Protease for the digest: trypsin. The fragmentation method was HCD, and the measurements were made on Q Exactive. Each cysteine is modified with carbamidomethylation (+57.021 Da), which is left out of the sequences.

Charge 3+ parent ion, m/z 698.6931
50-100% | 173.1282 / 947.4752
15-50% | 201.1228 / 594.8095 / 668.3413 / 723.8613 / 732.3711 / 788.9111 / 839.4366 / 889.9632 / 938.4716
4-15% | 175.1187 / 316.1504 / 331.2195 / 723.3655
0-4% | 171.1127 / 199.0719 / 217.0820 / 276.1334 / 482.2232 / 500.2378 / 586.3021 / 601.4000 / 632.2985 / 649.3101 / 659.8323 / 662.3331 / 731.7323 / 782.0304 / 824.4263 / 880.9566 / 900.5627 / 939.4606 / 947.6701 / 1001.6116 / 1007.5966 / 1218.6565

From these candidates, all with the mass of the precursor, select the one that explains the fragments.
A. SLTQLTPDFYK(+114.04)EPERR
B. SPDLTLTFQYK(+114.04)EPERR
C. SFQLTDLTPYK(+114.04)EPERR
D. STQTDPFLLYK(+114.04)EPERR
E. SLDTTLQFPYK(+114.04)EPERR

Candidate E: SLDTTLQFPYK(+114.04)EPERR.

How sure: very strong
Fragment matches:
175.1187  y1
331.2195  y2
594.8095  y8²⁺
668.3413  y9²⁺
732.3711  y10²⁺
788.9111  y11²⁺
839.4366  y12²⁺
889.9632  y13²⁺
947.4752  y14²⁺
201.1228  b2
316.1504  b3
659.8323  y9-NH3²⁺
723.3655  y10-H2O²⁺
723.8613  y10-NH3²⁺
880.9566  y13-H2O²⁺
938.4716  y14-H2O²⁺
500.2378  b5-H2O
173.1282  a2
199.0719  internal-DT-H2O
217.0820  internal-DT
276.1334  internal-QF
632.2985  internal-PYK(+114.04)E